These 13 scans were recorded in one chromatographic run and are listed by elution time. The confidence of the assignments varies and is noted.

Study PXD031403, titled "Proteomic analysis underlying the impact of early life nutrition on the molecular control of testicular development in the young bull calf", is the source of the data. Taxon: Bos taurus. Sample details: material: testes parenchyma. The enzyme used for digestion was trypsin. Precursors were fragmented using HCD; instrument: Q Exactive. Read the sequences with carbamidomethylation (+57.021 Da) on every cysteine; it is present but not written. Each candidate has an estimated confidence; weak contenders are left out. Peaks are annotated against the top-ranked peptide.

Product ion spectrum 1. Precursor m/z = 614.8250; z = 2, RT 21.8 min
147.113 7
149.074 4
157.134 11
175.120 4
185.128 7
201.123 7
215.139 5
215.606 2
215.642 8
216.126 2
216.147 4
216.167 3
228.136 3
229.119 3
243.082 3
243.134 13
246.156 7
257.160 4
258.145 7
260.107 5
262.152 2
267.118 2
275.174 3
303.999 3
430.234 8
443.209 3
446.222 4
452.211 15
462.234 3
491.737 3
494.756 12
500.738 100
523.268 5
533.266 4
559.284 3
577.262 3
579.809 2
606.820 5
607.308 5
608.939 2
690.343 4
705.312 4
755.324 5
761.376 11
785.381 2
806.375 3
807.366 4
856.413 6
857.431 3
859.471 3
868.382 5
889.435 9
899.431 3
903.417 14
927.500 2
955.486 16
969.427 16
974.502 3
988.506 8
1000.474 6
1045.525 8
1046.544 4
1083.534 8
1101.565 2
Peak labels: none made
What it could be: unassigned

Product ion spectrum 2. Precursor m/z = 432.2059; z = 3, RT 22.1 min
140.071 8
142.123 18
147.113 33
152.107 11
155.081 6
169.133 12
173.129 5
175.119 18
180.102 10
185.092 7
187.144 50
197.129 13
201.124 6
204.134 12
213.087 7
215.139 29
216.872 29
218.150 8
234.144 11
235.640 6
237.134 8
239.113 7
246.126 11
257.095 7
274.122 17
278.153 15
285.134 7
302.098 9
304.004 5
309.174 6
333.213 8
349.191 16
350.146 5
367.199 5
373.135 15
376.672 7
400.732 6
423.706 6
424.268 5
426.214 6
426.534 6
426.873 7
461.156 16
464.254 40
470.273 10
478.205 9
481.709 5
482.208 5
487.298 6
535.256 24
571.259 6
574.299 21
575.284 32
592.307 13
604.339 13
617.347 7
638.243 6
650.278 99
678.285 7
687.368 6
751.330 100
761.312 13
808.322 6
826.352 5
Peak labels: none made
What it could be: no reliable match

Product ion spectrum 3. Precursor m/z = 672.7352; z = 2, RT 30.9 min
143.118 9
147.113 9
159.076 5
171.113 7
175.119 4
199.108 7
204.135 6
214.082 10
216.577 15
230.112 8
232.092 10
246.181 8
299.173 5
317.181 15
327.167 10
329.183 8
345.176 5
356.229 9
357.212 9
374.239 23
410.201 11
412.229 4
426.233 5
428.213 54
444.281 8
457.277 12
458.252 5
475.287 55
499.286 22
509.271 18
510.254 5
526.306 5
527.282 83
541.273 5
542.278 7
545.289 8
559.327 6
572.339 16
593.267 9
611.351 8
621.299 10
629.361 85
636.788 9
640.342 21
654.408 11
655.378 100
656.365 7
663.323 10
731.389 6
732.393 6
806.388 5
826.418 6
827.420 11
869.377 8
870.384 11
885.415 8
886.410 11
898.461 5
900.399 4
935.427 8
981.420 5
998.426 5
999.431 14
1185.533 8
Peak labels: none made
What it could be: not identified

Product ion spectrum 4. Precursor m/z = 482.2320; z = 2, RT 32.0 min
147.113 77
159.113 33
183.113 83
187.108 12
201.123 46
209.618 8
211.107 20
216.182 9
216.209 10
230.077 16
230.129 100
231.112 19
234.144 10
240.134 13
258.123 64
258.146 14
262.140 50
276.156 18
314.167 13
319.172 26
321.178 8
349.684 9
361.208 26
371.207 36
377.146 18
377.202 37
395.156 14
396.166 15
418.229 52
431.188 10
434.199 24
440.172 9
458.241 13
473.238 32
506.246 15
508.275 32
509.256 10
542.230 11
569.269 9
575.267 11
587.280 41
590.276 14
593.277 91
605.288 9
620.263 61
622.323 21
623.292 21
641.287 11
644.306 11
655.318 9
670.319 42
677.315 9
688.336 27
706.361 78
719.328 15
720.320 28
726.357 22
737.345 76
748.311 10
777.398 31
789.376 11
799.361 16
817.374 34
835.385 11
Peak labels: none made
What it could be: unknown

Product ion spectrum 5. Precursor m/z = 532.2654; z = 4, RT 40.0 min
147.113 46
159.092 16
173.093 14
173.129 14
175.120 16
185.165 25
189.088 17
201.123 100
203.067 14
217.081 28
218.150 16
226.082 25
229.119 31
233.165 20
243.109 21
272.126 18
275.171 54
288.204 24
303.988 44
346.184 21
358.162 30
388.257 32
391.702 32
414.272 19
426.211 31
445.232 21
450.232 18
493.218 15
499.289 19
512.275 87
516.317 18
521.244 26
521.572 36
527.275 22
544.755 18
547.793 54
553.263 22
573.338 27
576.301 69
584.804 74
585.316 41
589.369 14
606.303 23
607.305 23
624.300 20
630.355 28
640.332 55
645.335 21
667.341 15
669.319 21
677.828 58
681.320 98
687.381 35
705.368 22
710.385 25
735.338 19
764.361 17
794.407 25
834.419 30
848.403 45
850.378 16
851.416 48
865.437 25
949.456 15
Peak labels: none made
What it could be: unidentified
Seems to contain ions of: EAALGAGFSDK (2+, m/z 533.26): 147.11 y1 | 272.13 b3 | 553.26 y5 | 624.30 y6 | 681.32 y7 | 794.41 y8 | 865.44 y9

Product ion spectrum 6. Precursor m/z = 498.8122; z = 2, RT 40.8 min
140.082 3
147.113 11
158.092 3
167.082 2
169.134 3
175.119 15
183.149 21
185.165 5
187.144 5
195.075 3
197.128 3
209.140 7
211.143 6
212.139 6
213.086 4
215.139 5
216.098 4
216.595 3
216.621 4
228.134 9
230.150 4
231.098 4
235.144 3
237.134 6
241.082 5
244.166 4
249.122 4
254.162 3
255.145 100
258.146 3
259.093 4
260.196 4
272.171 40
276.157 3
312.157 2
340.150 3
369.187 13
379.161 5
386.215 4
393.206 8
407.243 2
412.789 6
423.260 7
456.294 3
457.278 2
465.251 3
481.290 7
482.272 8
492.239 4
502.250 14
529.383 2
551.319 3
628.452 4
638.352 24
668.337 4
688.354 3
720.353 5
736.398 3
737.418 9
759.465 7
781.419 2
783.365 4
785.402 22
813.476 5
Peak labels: none made
What it could be: none found

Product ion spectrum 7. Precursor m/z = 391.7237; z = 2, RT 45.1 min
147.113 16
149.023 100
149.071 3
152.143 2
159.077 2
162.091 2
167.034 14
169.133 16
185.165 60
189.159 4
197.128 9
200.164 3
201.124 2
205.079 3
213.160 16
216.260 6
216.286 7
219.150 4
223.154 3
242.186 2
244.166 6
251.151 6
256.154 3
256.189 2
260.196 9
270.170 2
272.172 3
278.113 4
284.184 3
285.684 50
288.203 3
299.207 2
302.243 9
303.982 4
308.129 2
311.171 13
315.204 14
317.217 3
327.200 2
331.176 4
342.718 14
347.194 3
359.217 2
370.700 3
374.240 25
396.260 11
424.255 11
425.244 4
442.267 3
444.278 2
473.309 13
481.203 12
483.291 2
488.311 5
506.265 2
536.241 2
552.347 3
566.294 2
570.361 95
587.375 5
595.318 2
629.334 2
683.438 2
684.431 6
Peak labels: none made
What it could be: no reliable match

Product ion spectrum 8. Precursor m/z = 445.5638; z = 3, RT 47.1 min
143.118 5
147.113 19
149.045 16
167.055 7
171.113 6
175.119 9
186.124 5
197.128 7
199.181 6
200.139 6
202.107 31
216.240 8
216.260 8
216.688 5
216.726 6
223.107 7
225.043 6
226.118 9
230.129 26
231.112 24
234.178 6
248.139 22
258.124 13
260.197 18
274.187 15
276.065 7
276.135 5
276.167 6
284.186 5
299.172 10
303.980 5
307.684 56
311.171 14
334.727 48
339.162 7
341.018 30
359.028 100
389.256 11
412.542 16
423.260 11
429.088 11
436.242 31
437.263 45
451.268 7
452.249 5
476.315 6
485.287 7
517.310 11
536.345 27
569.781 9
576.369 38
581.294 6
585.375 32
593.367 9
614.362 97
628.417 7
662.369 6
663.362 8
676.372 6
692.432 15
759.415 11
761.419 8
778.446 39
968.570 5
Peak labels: 147.11 y1 | 662.37 y5 | 759.42 y6 | 569.78 y9^2 | 412.54 y10^3 | 197.13 b2
What it could be:
1. VPSYEPLRMDK (prob. 0.90)
Matched intensity: 6% | Cleavages seen: 5 of 10
Likely interfering peptide: IGQGYLIK (2+, m/z 446.27): 171.11 b2 | 260.20 y2 | 299.17 b3 | 536.35 y4 | 593.37 y5 | 778.45 y7

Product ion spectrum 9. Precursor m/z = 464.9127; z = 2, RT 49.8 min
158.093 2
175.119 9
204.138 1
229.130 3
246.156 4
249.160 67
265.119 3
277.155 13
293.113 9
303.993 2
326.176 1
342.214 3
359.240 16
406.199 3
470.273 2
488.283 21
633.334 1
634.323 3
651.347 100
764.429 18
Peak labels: none made
What it could be: not identified

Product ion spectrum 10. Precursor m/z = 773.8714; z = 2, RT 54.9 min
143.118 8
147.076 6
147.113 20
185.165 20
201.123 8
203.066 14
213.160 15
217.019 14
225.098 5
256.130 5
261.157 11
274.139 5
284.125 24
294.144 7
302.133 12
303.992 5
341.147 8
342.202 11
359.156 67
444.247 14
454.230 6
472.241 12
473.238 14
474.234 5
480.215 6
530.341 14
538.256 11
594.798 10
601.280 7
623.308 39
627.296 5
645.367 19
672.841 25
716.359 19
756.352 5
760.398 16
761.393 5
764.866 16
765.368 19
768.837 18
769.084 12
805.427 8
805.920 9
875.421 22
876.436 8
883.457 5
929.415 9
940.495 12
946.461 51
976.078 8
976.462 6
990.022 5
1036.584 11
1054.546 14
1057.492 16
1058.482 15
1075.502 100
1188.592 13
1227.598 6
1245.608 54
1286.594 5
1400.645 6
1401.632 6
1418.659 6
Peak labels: none made
What it could be: not identified

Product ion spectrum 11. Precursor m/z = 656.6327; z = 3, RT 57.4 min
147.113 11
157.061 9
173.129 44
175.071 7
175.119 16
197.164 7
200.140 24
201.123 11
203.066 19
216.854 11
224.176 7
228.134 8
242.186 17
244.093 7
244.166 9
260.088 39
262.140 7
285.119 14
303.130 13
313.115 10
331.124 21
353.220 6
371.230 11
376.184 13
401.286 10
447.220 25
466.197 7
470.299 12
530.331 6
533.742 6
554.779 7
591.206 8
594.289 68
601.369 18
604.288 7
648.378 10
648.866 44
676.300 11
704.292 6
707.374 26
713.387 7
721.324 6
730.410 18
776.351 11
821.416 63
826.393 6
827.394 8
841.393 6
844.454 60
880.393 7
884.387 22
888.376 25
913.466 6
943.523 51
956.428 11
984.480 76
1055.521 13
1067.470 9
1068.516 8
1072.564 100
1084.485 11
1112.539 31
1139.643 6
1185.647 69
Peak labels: none made
What it could be: none found
Seems to contain ions of: KLEVNEAELLR (2+, m/z 657.37): 175.12 y1 | 242.19 b2 | 371.23 b3 | 401.29 y3 | 470.30 b4 | 530.33 y4 | 601.37 y5 | 713.39 b6 | 730.41 y6 | 844.45 y7 | 913.47 b8 | 943.52 y8 | 1072.56 y9 | 1185.65 y10

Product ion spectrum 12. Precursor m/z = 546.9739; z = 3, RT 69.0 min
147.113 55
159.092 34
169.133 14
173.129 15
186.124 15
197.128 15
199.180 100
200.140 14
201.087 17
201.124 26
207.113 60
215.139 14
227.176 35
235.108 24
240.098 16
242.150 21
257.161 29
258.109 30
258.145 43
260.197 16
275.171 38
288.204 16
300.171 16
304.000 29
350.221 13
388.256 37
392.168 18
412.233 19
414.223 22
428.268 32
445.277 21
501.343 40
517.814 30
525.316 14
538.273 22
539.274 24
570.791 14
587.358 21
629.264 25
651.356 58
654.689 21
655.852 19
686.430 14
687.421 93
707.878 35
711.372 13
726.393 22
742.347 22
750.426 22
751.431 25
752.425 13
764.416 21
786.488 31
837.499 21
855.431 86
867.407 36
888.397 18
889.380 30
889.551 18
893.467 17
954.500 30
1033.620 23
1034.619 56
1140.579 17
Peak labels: none made
What it could be: unidentified

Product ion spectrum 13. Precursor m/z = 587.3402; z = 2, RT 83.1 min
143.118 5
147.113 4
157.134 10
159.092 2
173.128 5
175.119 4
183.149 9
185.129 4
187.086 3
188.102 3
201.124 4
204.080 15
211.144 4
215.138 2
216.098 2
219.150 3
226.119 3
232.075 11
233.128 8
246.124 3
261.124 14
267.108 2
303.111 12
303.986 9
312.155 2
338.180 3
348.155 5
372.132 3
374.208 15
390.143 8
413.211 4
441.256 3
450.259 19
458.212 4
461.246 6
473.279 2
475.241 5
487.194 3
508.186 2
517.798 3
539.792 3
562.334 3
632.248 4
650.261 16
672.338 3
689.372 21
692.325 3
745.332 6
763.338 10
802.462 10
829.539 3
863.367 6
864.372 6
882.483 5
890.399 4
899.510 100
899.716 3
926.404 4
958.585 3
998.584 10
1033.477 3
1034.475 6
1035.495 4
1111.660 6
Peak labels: none made
What it could be: no peptide assigned
Seems to contain ions of: CAASPYLVPLTLHYR (3+, m/z 587.64): 175.12 y1 | 232.08 b2 | 303.11 b3 | 338.18 y2 | 390.14 b4 | 475.24 y3 | 487.19 b5 | 650.26 b6 | 689.37 y5 | 802.46 y6 | 899.51 y7 | 998.58 y8 | 1111.66 y9